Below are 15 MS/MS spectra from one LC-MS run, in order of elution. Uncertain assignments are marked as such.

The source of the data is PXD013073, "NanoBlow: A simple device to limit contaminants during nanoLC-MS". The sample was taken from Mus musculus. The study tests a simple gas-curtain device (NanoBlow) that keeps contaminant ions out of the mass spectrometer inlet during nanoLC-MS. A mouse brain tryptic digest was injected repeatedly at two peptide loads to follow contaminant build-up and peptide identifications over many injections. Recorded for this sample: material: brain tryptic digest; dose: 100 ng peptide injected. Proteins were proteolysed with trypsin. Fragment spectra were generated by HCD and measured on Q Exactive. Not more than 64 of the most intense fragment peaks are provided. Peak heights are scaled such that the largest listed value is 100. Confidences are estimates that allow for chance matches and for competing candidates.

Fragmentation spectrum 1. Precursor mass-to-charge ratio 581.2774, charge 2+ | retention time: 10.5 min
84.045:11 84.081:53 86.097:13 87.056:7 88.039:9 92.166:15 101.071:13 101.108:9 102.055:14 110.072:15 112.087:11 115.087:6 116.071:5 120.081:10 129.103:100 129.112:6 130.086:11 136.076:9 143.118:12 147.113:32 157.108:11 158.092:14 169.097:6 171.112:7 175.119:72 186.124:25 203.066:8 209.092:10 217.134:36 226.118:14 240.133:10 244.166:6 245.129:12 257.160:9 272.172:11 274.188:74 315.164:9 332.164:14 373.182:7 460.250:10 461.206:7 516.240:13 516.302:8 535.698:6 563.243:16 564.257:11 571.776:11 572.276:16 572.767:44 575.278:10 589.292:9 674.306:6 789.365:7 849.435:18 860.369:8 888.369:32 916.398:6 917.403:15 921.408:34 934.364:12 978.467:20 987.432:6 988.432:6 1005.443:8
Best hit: RSEAEEGEVR, probability 0.99
Chemical formula: C45H76N16O20; Mass error: -1.7 ppm; Measured neutral mass: 1160.540 Da; Order taken from the database: S2-E3, A4-E5, G7-E8
Assignments: 84.05 = Imm-E-H2O, 102.06 = Imm-E, 112.09 = Imm-R-NH3, 129.11 = a1, 157.11 = y1-H2O, 158.09 = y1-NH3, 175.12 = y1, 257.16 = y2-NH3, 274.19 = y2, 373.18 = b3, 460.25 = y4, 572.28 = prec-H2O²⁺, 572.77 = prec-NH3²⁺, 589.29 = y5, 789.37 = y7, 860.37 = a8, 888.37 = b8, 987.43 = b9, 988.43 = y9-NH3, 1005.44 = y9

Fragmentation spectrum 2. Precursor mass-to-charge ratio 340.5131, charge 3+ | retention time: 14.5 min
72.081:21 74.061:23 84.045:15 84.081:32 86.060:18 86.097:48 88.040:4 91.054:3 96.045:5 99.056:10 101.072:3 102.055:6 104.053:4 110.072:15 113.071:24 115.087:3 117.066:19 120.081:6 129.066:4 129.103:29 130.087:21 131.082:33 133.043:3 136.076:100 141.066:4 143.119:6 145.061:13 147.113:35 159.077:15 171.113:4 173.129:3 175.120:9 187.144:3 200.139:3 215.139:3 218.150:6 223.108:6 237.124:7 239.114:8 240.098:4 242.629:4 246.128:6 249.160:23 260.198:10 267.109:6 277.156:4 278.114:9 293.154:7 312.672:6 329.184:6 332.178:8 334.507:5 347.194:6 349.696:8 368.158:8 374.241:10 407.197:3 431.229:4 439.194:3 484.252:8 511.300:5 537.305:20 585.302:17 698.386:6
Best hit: GTYLTHEAK, probability 0.99
Chemical formula: C45H70N12O15; Mass error: +8.9 ppm; Measured neutral mass: 1018.517 Da; Order taken from the database: G1-T2
Assignments: 74.06 = y1²⁺, 84.05 = Imm-E-H2O, 84.08 = Imm-K-NH3, 86.10 = Imm-L/I, 102.06 = Imm-E, 110.07 = Imm-H, 129.10 = y1-H2O, 130.09 = y1-NH3, 131.08 = a2, 136.08 = Imm-Y, 141.07 = b2-H2O, 147.11 = y1, 159.08 = b2, 187.14 = internal-LT-CO, 200.14 = y2-H2O, 215.14 = internal-LT, 218.15 = y2, 239.11 = internal-TH, 242.63 = y4²⁺, 249.16 = internal-YL-CO, 267.11 = internal-HE, 277.16 = internal-YL, 293.15 = y5²⁺, 329.18 = y3-H2O, 334.51 = prec-H2O³⁺, 347.19 = y3, 349.70 = y6²⁺, 368.16 = internal-THE, 431.23 = y7²⁺, 439.19 = internal-THEA, 484.25 = y4, 585.30 = y5, 698.39 = y6

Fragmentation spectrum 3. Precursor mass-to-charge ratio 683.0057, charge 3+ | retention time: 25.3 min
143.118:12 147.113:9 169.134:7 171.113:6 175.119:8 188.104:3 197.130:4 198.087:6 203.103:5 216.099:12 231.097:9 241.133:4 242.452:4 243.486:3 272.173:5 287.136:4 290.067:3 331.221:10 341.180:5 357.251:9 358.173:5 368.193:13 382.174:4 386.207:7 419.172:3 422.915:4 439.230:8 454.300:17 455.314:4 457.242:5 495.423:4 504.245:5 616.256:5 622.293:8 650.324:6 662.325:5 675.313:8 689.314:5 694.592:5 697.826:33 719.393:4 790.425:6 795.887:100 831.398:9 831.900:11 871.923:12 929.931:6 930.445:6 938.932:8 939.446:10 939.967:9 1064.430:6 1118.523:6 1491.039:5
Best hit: AVNTAPVPGQTPHDESDRR, probability 0.90
Chemical formula: C84H135N29O31; Mass error: +3.6 ppm; Measured neutral mass: 2045.995 Da; Order taken from the database: A1-V2, N3-T4, P6-V7, P8-D14, E15-D17
Assignments: 143.12 = a2, 169.13 = internal-PV-CO, 171.11 = b2, 175.12 = y1, 188.10 = internal-NT-CO, 197.13 = internal-PV, 198.09 = internal-NT-H2O, 216.10 = internal-NT, 287.14 = internal-NTA, 331.22 = y2, 368.19 = b4-H2O, 386.21 = b4, 439.23 = b5-H2O, 457.24 = b5, 662.33 = y5, 689.31 = y12-NH3²⁺, 697.83 = y12²⁺, 795.89 = y14²⁺, 831.40 = y15²⁺, 831.90 = y15²⁺ iso1, 930.45 = y17-NH3²⁺

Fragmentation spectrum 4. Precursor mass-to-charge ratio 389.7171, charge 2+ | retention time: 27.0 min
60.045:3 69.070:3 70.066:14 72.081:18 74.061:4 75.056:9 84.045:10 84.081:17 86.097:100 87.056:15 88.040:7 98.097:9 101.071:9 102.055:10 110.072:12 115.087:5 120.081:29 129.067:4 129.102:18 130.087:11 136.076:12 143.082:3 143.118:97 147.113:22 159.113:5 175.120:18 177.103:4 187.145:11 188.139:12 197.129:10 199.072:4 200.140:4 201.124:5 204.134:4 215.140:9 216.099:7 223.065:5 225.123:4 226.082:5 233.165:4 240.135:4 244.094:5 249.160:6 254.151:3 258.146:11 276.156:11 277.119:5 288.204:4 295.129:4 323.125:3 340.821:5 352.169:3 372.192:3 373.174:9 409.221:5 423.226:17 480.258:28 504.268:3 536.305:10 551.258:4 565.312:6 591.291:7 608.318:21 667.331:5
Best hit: AVAGAAYR, probability 0.95
Chemical formula: C34H55N11O10; Mass error: +8.1 ppm; Measured neutral mass: 777.420 Da; Order taken from the database: A1-V2, A3-G4, A6-Y7
Assignments: 72.08 = Imm-V, 136.08 = Imm-Y, 143.12 = a2, 175.12 = y1, 409.22 = y3, 480.26 = y4, 591.29 = y6-NH3, 608.32 = y6

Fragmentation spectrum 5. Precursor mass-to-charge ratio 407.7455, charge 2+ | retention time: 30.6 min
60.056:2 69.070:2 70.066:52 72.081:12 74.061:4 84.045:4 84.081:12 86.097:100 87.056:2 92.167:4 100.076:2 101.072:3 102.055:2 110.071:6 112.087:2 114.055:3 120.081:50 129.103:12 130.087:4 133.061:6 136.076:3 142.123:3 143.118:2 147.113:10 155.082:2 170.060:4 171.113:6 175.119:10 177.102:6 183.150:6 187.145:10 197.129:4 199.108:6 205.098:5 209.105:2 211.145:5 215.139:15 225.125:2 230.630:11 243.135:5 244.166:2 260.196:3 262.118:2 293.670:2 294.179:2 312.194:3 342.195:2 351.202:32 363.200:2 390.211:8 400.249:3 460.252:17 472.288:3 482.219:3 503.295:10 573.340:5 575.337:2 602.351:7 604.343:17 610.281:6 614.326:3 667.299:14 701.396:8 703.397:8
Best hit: LPTISQR, probability 0.95
Chemical formula: C35H63N11O11; Mass error: +6.9 ppm; Measured neutral mass: 813.476 Da; Order taken from the database: S5-Q6
Assignments: 70.07 = Imm-P, 74.06 = Imm-T, 84.05 = Imm-Q-NH3, 86.10 = Imm-L/I, 101.07 = Imm-Q, 112.09 = Imm-R-NH3, 171.11 = internal-PT-CO, 175.12 = y1, 183.15 = a2, 187.15 = internal-TI-CO, 197.13 = internal-TI-H2O, 199.11 = internal-PT, 211.15 = b2, 215.14 = internal-TI, 293.67 = y5-H2O²⁺, 294.18 = b3-H2O, 312.19 = b3, 342.20 = y6-H2O²⁺, 351.20 = y6²⁺, 390.21 = y3, 503.30 = y4, 604.34 = y5, 701.40 = y6
Another precursor seems to contribute: FGGAFC(+57.02)R (2+), giving 205.10 = b2, 262.12 = b3, 482.22 = y3, 610.28 = y5, 667.30 = y6

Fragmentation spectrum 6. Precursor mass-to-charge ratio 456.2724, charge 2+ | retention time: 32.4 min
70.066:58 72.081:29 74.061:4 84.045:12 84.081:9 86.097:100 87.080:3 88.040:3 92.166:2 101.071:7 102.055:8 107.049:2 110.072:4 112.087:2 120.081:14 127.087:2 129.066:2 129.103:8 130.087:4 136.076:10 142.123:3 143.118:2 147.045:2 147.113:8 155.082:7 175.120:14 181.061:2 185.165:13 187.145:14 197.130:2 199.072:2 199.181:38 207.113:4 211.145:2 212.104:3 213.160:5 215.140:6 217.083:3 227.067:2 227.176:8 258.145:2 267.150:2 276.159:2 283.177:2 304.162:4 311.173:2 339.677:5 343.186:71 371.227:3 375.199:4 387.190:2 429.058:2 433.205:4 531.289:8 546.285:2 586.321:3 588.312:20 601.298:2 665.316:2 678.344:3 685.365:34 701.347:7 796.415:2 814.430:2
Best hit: IIPGGVAER, probability 0.99
Chemical formula: C40H70N12O12; Mass error: +7.3 ppm; Measured neutral mass: 910.530 Da; Order taken from the database: G5-V6
Assignments: 70.07 = Imm-P, 72.08 = Imm-V, 84.05 = Imm-E-H2O, 86.10 = Imm-L/I, 102.06 = Imm-E, 112.09 = Imm-R-NH3, 127.09 = internal-PG-CO, 155.08 = internal-PG, 175.12 = y1, 199.18 = a2, 211.15 = internal-IP, 212.10 = internal-PGG, 227.18 = b2, 304.16 = y2, 311.17 = internal-PGGV, 343.19 = y7²⁺, 375.20 = y3, 531.29 = y5, 588.31 = y6, 685.37 = y7

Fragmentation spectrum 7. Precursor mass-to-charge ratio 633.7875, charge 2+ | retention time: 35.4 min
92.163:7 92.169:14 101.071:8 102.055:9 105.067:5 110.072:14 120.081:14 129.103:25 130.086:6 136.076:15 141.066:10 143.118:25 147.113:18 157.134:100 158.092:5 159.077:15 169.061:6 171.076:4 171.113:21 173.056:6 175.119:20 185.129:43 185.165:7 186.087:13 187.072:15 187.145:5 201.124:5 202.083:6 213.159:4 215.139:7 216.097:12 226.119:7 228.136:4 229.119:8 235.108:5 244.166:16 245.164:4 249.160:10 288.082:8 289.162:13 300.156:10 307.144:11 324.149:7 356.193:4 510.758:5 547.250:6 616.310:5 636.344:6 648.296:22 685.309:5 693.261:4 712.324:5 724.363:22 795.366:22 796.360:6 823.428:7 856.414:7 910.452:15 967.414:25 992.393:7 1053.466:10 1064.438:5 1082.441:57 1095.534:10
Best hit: ALDGDFTEENR, probability 0.99
Chemical formula: C52H79N15O22; Mass error: +6.3 ppm; Measured neutral mass: 1265.560 Da; Order taken from the database: A1-L2, G4-D5
Assignments: 102.06 = Imm-E, 120.08 = Imm-F, 157.13 = a2, 158.09 = y1-NH3, 173.06 = internal-DG, 175.12 = y1, 185.13 = b2, 201.12 = internal-LD-CO, 229.12 = internal-LD, 288.08 = internal-DGD, 289.16 = y2, 300.16 = b3, 547.25 = y4, 648.30 = y5, 795.37 = y6, 967.41 = y8, 1064.44 = y9-H2O, 1082.44 = y9
Another precursor seems to contribute: AVGQSVGGAFSSAK (2+), giving 147.11 = y1, 171.11 = b2, 228.14 = b3, 356.19 = b4, 724.36 = y8, 823.43 = y9

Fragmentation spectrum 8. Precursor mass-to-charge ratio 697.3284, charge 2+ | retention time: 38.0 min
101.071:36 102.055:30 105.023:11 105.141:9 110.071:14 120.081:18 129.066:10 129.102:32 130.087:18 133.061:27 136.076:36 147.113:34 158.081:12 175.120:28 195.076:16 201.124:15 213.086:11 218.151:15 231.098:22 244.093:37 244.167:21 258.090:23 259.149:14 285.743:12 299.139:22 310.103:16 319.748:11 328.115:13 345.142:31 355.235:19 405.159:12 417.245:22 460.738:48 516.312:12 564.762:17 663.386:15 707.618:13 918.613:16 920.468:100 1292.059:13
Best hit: ETDQPC(+57.02)FVQAAK, probability 0.99
Chemical formula: C59H92N16O21S; Mass error: +5.7 ppm; Measured neutral mass: 1392.642 Da; Order taken from the database: E1-T2, D3-Q4, P5-C6, Q9-A10
Assignments: 101.07 = Imm-Q, 102.06 = a1, 120.08 = Imm-F, 129.10 = y1-H2O, 130.09 = y1-NH3, 147.11 = y1, 201.12 = y2-NH3, 213.09 = b2-H2O, 218.15 = y2, 231.10 = b2, 244.09 = internal-DQ, 258.09 = internal-PC(+57.02), 328.12 = b3-H2O, 345.14 = internal-TDQ, 405.16 = internal-PC(+57.02)F, 417.25 = y4, 460.74 = y8²⁺, 516.31 = y5, 663.39 = y6, 920.47 = y8

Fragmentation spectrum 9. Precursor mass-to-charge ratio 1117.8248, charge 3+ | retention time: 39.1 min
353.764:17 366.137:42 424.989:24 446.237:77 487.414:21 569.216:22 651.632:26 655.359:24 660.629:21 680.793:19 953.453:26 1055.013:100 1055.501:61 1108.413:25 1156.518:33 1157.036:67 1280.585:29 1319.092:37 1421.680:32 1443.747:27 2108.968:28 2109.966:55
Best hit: none found
Measured neutral mass: 3350.453 Da

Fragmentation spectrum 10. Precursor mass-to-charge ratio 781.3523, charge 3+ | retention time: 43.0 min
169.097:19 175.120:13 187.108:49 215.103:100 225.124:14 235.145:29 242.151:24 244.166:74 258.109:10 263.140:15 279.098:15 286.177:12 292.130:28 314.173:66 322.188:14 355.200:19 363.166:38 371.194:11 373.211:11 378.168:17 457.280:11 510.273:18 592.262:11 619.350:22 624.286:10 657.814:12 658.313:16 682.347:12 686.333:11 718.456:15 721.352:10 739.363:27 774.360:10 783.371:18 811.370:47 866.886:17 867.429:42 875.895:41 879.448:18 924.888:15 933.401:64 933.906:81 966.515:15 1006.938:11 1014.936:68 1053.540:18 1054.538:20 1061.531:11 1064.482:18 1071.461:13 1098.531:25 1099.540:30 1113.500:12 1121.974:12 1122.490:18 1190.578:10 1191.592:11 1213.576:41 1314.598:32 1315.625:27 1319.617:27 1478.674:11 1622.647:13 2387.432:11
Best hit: VDVYDEGSYTC(+57.02)SVQTQHEPK, probability 0.99
Chemical formula: C99H148N26O38S; Mass error: +7.8 ppm; Measured neutral mass: 2341.035 Da; Order taken from the database: G7-Y9, T15-Q16, P19-K20
Assignments: 187.11 = y3²⁺, 215.10 = b2, 235.15 = internal-VY-CO, 244.17 = y2, 263.14 = internal-VY, 279.10 = internal-YD, 286.18 = a3, 314.17 = b3, 355.20 = y3-H2O, 373.21 = y3, 378.17 = internal-DVY, 510.27 = y4, 592.26 = b5, 657.81 = y11²⁺, 658.31 = y11²⁺ iso1, 721.35 = y6-H2O, 739.36 = y6, 811.37 = y14²⁺, 866.89 = y15-H2O²⁺, 867.43 = y7, 875.90 = y15²⁺, 924.89 = y16-NH3²⁺, 933.40 = y16²⁺, 933.91 = y16²⁺ iso1, 966.52 = y8, 1014.94 = y17²⁺, 1053.54 = y9, 1054.54 = y9 iso1, 1064.48 = y18²⁺, 1121.97 = y19²⁺, 1213.58 = y10, 1314.60 = y11

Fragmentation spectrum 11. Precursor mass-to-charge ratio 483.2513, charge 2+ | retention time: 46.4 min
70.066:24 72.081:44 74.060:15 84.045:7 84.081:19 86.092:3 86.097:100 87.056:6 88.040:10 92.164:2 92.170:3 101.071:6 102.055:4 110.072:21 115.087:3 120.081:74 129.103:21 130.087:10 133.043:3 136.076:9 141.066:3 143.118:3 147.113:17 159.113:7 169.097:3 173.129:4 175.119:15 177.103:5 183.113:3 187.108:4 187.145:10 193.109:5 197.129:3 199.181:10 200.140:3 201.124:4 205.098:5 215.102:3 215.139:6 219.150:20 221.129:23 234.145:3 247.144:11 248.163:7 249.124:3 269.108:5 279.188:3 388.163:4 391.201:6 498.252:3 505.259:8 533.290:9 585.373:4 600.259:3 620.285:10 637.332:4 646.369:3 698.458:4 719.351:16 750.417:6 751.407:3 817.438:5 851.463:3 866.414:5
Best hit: VFVDGLC(+57.02)R, probability 0.98
Chemical formula: C42H68N12O12S; Mass error: +8.3 ppm; Measured neutral mass: 964.488 Da; Order taken from the database: G5-C7
Assignments: 72.08 = Imm-V, 86.10 = Imm-L/I, 88.04 = Imm-D, 120.08 = Imm-F, 133.04 = Imm-C(cam), 175.12 = y1, 187.11 = internal-VD-CO, 215.10 = internal-VD, 219.15 = a2, 247.14 = b2, 505.26 = y4, 620.29 = y5, 719.35 = y6, 866.41 = y7

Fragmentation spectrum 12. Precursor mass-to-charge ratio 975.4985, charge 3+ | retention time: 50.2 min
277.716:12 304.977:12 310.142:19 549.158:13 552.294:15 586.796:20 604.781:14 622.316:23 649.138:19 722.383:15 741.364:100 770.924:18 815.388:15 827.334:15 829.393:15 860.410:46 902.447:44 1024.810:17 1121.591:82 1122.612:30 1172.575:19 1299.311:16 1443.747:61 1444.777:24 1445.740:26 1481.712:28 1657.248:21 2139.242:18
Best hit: RPTTPAPTPTTPPQPPDPSKPPPGPMQH, probability 0.60
Measured neutral mass: 2923.474 Da
Assignments: 310.14 = internal-PPD, 552.29 = b11-H2O²⁺, 586.80 = y11²⁺, 622.32 = internal-PTTPPQ, 722.38 = b14²⁺, 741.36 = y14²⁺, 770.92 = b15²⁺, 860.41 = y8, 902.45 = y17²⁺, 1121.59 = b11, 1172.58 = y11, 1443.75 = b14, 1481.71 = y14

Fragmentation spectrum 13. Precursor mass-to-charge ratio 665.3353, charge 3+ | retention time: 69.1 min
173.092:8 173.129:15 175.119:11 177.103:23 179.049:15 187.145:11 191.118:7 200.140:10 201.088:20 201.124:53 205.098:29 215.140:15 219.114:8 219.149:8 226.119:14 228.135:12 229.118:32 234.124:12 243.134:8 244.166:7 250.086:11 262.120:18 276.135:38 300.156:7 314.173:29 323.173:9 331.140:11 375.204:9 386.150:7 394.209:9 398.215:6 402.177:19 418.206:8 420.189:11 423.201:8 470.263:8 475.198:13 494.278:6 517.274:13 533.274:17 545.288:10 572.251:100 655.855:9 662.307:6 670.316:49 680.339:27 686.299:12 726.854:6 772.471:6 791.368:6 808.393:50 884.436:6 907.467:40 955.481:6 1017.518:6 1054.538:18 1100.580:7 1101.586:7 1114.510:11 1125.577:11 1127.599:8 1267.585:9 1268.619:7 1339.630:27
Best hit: VEAELLPQC(+57.02)WEQINHK, probability 0.90
Chemical formula: C88H136N24O27S; Mass error: +5.7 ppm; Measured neutral mass: 1992.984 Da; Order taken from the database: V1-E2, E4-L5, P7-Q8, C9-I13, N14-K16
Assignments: 201.12 = a2, 229.12 = b2, 300.16 = b3, 398.22 = y3, 494.28 = y4-NH3, 670.32 = y10²⁺, 726.85 = y11²⁺, 1114.51 = y8, 1339.63 = y10

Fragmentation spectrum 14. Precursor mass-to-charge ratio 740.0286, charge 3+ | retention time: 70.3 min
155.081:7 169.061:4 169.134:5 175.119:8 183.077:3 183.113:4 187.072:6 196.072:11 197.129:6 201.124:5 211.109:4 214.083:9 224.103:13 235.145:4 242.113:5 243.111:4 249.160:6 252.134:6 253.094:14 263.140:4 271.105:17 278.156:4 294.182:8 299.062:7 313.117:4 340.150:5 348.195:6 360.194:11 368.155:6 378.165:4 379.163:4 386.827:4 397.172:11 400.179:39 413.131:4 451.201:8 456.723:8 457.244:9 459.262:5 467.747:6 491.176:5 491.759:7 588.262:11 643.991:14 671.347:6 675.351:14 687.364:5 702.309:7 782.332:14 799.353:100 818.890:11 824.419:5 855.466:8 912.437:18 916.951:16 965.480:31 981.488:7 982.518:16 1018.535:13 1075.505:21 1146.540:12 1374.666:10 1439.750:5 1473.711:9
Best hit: GSSGPPVYVDLAYIPNHC(+57.02)SGK, probability 0.99
Chemical formula: C98H148N26O31S; Mass error: +5.2 ppm; Measured neutral mass: 2217.064 Da; Order taken from the database: G1-G4, P6-V7, D10-L11, C18-K21
Assignments: 155.08 = internal-GP, 169.13 = internal-PV-CO, 197.13 = internal-PV, 214.08 = b3-H2O, 224.10 = internal-SGP-H2O, 235.15 = internal-VY-CO, 242.11 = internal-SGP, 252.13 = internal-GPP, 263.14 = internal-VY, 271.11 = b4-H2O, 294.18 = internal-PPV, 348.20 = internal-LAY, 360.19 = internal-PVY, 368.16 = b5-H2O, 378.17 = internal-YVD, 400.18 = y7²⁺, 451.20 = y4, 456.72 = y8²⁺, 457.24 = internal-PPVY, 459.26 = internal-PVYV, 588.26 = y5, 702.31 = y6, 782.33 = y7-NH3, 799.35 = y7, 818.89 = y14²⁺, 912.44 = y8, 916.95 = y16²⁺, 965.48 = y17²⁺, 1075.51 = y9, 1146.54 = y10, 1374.67 = y12, 1473.71 = y13

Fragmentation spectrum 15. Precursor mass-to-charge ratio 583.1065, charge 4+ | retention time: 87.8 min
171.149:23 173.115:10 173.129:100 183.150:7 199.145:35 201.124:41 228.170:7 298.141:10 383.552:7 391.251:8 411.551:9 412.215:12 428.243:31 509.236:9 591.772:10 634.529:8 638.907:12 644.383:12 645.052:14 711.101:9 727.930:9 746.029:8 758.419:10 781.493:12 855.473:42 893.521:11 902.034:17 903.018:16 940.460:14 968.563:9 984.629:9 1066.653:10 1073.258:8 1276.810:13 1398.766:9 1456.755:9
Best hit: none found
Measured neutral mass: 2328.397 Da